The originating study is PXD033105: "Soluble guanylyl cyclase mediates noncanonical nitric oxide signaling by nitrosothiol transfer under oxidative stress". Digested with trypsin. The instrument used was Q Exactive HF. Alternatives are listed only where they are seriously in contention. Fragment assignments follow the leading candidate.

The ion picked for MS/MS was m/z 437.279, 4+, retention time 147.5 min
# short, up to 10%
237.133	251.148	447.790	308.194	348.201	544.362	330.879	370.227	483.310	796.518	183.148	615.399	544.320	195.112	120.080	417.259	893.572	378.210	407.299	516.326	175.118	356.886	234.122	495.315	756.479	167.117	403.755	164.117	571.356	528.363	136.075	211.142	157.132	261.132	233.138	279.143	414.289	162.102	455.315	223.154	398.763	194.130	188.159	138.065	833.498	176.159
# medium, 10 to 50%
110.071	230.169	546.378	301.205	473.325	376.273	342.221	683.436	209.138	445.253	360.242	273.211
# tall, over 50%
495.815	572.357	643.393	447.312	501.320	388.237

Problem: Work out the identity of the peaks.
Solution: y1 +K[TMT6plex] (376.273), y2 +A (447.312), y3 +V (546.378), y4 +H (683.436), y4^2 (342.221), y5 +L (796.518), y5^2 (398.763), y6 +P (893.572), y7^2 +P (495.815), y7^3 (330.879), b1 +[TMT6plex]-A (301.205), b2 +S (388.237), b3 +L (501.320), b4 +A (572.357), b5 +A (643.393), b6 +L (756.479), b2-H2O (370.227), b3-H2O (483.310), a1 (273.211), a2 (360.242), a3 (473.325), a4 (544.362), a5 (615.399), internal PP-CO (167.117), internal LP-CO (183.148), internal PP (195.112), internal HV-CO (209.138), internal LP (211.142), internal LH-CO (223.154), internal HV (237.133), internal LH (251.148), internal LPP (308.194), internal PLH (348.201), internal PPLH (445.253), internal PPLHV (544.320), H immonium (110.071), intact tag (230.169)

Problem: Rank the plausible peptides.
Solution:
1. [TMT6plex]-ASLAALPPLHVAK[TMT6plex], probability 99%

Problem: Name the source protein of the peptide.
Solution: Dynactin subunit 1 (Dctn1, O08788, Mus musculus), residues 1121 to 1133 (not unique: other genes encoding it, 2).

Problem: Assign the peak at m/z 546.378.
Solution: It is y3 at m/z 546.378: the last 3 residues (VAK), charge 1+.

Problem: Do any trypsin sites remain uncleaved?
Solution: No, none.

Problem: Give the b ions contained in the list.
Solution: b1, b2, b3, b4, b5 and b6.